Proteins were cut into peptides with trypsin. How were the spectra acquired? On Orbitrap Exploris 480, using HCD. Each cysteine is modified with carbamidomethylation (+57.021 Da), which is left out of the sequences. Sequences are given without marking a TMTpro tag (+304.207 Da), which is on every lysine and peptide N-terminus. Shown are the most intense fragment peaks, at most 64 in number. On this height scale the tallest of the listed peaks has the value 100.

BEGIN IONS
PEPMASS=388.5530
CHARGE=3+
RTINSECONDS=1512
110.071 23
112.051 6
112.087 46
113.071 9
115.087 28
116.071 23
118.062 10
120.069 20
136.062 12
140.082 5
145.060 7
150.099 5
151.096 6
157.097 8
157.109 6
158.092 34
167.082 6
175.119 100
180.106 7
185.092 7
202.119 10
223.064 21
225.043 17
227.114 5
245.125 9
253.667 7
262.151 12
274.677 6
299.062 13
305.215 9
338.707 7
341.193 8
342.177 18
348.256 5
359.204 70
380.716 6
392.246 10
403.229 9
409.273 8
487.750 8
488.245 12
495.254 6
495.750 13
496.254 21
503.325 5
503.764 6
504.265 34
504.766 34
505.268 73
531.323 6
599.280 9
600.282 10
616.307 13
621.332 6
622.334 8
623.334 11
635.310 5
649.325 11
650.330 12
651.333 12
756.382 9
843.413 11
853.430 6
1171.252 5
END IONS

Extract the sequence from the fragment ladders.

The precursor, m/z 388.5530 with charge state 3+, has neutral mass 1162.637 Da.

Series: y; read from: C-terminus; start: water plus a proton (19.018):
y1 175.119: +156.101 = R
y2 262.151: +87.032 = S
y3 359.204: +97.053 = P
y4 488.245: +129.041 = E
y5 616.307: +128.062 = Q
Beyond the last y ion, up to the whole peptide (MH+): 547.34 = a gap that fits R + S, after taking off the terminal +304.21 (order open)

So far the sequence reads (547.34 Da)QEPSR, with masses in place of the unread parts.

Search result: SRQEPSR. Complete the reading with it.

The gap of 547.34 is [TMTpro]-SR, calculated 547.340.
Peptide mass: 1162.638 Da (calculated).

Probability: 0.99
Interpreted peaks:
175.12: y1
262.15: y2
359.20: y3
180.11: y3++
488.25: y4
616.31: y5
392.25: b1
274.68: b2++
338.71: b3++
403.23: b4++
157.11: y1-H2O
158.09: y1-NH3
245.13: y2-NH3
341.19: y3-H2O
342.18: y3-NH3
599.28: y5-NH3
531.32: b2-NH3
112.09: immonium R-NH3
305.22: cleaved tag